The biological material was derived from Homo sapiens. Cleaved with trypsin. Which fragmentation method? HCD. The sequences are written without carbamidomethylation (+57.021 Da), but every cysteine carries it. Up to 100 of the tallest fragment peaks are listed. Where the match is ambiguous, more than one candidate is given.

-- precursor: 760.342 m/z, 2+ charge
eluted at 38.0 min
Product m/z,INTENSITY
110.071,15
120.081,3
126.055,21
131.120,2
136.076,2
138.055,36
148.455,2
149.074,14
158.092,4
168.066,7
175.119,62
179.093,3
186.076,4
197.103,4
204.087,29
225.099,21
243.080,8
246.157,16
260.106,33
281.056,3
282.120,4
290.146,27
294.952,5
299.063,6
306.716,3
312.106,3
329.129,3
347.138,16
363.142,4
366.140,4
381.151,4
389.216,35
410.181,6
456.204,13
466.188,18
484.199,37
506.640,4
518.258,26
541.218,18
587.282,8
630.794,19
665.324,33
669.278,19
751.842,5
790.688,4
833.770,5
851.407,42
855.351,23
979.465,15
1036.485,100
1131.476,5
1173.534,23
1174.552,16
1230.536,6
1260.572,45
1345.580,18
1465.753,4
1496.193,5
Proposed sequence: MQSHGQWFEVDR
Probability: 99%
Mods: none
Calculated monoisotopic mass: 1518.6674 Da
Intensity explained: 78%
Cleavages seen: 10 of 11
Protein match: Copine-4 (CPNE4, Q96A23)
Protein positions: 52-63
Organism: Homo sapiens
Measured neutral mass: 1518.669 Da
Stretches of unproven order: M1-Q2
Marked peaks:
110.071 → immonium H
120.081 → immonium F
158.092 → y1-NH3
175.119 → y1
197.103 → internal SH-CO
225.099 → internal SH
243.080 → b2-NH3
260.106 → b2
282.120 → internal SHG
290.146 → y2
329.129 → b3-H2O
347.138 → b3
389.216 → y3
410.181 → internal QSHG
456.204 → a4
466.188 → b4-H2O
484.199 → b4
518.258 → y4
541.218 → b5
587.282 → y9^2
630.794 → y10^2
665.324 → y5
669.278 → b6
751.842 → prec-NH3^2
851.407 → y6
855.351 → b7
979.465 → y7
1036.485 → y8
1131.476 → b9
1173.534 → y9
1230.536 → b10
1260.572 → y10
1345.580 → b11